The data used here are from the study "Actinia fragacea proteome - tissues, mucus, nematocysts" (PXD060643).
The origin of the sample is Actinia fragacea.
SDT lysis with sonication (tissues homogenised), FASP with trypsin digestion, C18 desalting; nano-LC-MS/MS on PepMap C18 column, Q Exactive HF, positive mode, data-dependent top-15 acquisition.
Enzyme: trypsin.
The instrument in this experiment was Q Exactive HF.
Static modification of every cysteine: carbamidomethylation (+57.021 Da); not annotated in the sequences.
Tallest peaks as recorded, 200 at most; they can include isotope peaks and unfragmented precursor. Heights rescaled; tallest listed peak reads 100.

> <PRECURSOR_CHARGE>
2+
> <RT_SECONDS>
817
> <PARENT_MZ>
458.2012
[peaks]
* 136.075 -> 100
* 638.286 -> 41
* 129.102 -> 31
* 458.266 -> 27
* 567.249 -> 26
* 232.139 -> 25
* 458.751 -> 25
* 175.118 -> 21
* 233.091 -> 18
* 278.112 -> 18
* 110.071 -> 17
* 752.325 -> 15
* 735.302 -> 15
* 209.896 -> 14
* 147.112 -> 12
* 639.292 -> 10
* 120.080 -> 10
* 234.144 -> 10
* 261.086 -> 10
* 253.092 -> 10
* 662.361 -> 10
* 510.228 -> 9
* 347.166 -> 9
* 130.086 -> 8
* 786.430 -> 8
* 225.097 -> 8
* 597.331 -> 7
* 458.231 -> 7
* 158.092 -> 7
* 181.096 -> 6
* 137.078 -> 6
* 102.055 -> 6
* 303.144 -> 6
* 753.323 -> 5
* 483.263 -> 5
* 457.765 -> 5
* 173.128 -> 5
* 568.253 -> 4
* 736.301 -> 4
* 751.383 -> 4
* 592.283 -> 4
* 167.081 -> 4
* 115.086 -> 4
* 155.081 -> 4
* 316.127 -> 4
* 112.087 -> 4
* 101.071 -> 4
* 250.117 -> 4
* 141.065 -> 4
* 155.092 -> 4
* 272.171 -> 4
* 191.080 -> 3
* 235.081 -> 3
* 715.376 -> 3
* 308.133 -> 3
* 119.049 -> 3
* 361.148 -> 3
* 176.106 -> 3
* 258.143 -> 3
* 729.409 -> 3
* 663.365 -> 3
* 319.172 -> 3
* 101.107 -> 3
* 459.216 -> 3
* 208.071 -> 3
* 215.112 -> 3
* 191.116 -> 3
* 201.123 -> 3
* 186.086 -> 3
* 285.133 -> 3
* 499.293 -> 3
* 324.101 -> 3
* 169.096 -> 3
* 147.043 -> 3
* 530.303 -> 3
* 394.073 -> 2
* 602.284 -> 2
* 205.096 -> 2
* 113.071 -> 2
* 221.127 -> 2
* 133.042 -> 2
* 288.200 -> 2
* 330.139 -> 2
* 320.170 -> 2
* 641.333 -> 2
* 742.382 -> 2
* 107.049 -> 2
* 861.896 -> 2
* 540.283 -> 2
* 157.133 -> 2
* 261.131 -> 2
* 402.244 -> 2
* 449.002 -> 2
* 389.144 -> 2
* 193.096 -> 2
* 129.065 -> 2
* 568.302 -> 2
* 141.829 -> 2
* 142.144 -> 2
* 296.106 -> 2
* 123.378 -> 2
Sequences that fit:
1. YNAGYDGR 99%
PTMs: none; Matched intensity: 46%; Cleavages seen: 7 of 7; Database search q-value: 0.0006; From protein: Uncharacterized protein LOC116308191 (LOC116308191, A0A6P8J374); Location: 84-91; Observed mass: 914.388 Da
What each peak is:
- int. AG-28, 101.07
- Imm-R-17, 112.09
- int. AG, 129.07
- Imm-Y, 136.08
- Imm-Y+i, 137.08
- y1-17, 158.09
- y1, 175.12
- int. NA, 186.09
- y2-17, 215.11
- y2, 232.14
- a2, 250.12
- b2-17, 261.09
- b2, 278.11
- y3-17, 330.14
- y3, 347.17
- b4-17, 389.14
- y4, 510.23
- y5, 567.25
- y5+i, 568.25
- y6, 638.29
- y6+i, 639.29
- y7-17, 735.30
- y7-17+i, 736.30
- y7, 752.33
- y7+i, 753.32